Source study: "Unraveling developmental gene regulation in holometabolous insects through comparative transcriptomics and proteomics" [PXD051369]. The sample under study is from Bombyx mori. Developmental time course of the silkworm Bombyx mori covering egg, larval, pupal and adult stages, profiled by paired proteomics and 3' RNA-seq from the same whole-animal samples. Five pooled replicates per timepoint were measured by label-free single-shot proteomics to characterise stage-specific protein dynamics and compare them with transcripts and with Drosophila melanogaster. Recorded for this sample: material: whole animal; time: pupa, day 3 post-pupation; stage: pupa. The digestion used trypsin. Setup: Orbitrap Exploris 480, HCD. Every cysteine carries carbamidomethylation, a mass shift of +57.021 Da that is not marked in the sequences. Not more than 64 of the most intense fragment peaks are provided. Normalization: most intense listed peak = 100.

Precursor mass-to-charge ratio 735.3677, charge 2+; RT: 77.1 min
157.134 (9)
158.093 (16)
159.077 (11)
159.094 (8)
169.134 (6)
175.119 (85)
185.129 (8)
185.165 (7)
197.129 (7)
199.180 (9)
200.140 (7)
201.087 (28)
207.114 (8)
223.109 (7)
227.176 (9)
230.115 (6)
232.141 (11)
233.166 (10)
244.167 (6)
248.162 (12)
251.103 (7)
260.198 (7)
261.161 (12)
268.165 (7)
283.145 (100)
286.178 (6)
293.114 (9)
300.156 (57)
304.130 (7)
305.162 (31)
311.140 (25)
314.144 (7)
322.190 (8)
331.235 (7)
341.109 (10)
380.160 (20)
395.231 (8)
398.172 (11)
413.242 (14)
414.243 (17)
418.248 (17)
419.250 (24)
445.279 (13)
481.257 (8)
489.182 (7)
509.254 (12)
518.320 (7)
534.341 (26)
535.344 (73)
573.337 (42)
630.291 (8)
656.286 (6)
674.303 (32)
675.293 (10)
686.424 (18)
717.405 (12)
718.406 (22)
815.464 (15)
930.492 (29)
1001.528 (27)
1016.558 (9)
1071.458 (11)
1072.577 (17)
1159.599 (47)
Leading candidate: FYSAADEIGANALK (prob. 0.99)
PTMs: none
Molecular formula: C66H100N16O22
Matched intensity: 39%
Bond coverage: 10 of 13
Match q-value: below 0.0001
What each peak is: 230.12 internal-SAA, 260.20 y2, 283.15 a2, 300.16 internal-EIG, 311.14 b2, 331.24 y3, 380.16 b3-H2O, 398.17 b3, 445.28 y4, 573.34 y6, 686.42 y7, 815.46 y8, 930.49 y9, 1001.53 y10, 1072.58 y11, 1159.60 y12